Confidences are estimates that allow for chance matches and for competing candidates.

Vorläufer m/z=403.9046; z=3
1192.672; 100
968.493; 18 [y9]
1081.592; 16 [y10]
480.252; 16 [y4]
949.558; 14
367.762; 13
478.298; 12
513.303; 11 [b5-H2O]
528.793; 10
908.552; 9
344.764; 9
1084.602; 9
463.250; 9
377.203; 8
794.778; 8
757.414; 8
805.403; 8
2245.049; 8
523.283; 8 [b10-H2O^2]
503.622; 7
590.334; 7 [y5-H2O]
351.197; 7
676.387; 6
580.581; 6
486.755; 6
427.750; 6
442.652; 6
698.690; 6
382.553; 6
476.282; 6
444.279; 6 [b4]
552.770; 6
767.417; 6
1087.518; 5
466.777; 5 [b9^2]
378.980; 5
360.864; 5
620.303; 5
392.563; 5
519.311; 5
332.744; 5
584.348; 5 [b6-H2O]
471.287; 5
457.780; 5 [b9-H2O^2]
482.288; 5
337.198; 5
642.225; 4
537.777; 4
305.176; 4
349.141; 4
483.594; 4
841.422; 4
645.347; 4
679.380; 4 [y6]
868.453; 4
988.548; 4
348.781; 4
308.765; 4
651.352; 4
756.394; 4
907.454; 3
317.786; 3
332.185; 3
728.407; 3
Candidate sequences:
1. KITTSAKTTMK - 0.99
Modifications: none | Molecular formula: C51H96N14O17S | Calculated monoisotopic mass: 1208.6799 Da | Precursor mass error: +10.0 ppm | Share of listed intensity explained: 20% | Bond coverage: 6 of 10 | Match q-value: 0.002 | Protein's organism: Homo sapiens | Order taken from the database: A6-K7, M10-K11

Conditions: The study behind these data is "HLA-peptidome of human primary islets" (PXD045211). The sample was obtained from Homo sapiens. Sample details: material: pancreatic islets; clinical group: non-diabetic donor; treatment: none (untreated); extract: HLA class I-bound peptides (W6/32 immunoprecipitation). A protease was not used on the sample before the peptides were measured. Data acquired on timsTOF SCP.